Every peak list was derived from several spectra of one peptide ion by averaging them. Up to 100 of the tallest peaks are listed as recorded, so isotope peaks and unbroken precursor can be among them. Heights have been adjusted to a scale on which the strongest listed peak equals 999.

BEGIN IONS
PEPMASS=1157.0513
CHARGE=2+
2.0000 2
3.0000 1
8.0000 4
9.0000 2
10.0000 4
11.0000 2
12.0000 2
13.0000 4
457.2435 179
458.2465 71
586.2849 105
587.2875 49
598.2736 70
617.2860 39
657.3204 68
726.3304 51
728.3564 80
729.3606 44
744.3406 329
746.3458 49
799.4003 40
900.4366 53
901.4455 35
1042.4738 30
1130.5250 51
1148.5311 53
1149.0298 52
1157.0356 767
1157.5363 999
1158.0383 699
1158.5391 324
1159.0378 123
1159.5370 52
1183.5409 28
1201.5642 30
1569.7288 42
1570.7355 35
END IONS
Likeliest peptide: AAATDSVQPEAAATETAAAEPANR
Match probability: 90%
Alternative assignments: none close
Molecular formula: C94H153N29O39 | Residues the ladder does not order: A1-Q8, P9-A12, T14-E15, P21-R24
Annotated peaks:
- y4, 457.2435
- y5 +E, 586.2849
- y6 +A, 657.3204
- y7 +A, 728.3564
- y8 +A, 799.4003
- y9 +T, 900.4366
- y11 +TE, 1130.5250
- y12 +A, 1201.5642
- y16, 1569.7288
- b8, 744.3406
- b13, 1183.5409
- b7-H2O, 598.2736
- b8-H2O, 726.3304
- precursor++, 1157.0356
- y4 isotope, 458.2465
- y5 isotope, 587.2875
- y7 isotope, 729.3606
- y9 isotope, 901.4455
- precursor++ isotope, 1157.5363
- precursor++ 2nd isotope, 1158.0383
- precursor++ 3rd isotope, 1158.5391
- y16 isotope, 1570.7355

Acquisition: The analysed material came from Zea mays. The experiment used CID for fragmentation.